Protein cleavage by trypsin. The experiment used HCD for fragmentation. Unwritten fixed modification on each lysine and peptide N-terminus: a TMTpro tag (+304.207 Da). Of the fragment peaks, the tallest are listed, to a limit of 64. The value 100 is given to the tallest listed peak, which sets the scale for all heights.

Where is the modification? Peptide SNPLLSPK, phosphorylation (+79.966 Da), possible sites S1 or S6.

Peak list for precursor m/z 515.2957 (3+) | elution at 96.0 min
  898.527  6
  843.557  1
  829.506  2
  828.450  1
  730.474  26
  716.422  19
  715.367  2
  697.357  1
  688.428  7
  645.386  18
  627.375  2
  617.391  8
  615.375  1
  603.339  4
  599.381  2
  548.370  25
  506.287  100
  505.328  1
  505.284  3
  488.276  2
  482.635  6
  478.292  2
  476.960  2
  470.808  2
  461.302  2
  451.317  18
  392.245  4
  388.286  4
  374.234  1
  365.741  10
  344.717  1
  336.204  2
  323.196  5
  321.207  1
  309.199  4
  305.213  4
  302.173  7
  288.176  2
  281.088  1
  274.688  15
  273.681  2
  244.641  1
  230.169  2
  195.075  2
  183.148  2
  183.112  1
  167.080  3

The signal assigned to b(1) at 392.245, b(2) at 506.287 and b(4) at 716.422 is compatible with S6 and not with S1. Site: S6. Peptide: SNPLLS(ph)PK.

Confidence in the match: confident
Annotation:
m/z 506.287: b(2)
m/z 730.474: y(4)-H3PO4
m/z 548.370: y(2)
m/z 716.422: b(4)
m/z 451.317: y(1)
m/z 274.688: y(2)^2
m/z 365.741: y(4)-H3PO4^2
m/z 617.391: y(3)-H3PO4
m/z 688.428: a(4)
m/z 482.635: precursor-H3PO4^3
m/z 898.527: b(6)-H3PO4
m/z 392.245: b(1)
m/z 309.199: y(3)-H3PO4^2
m/z 305.213: tag ion
m/z 603.339: b(3)
m/z 470.808: y(6)-H3PO4^2
m/z 488.276: b(2)-H2O
m/z 829.506: b(5)
m/z 715.367: y(3)
m/z 478.292: a(2)
m/z 843.557: y(5)-H3PO4
m/z 828.450: y(4)
m/z 697.357: y(3)-H2O
m/z 281.088: internal-LS(ph)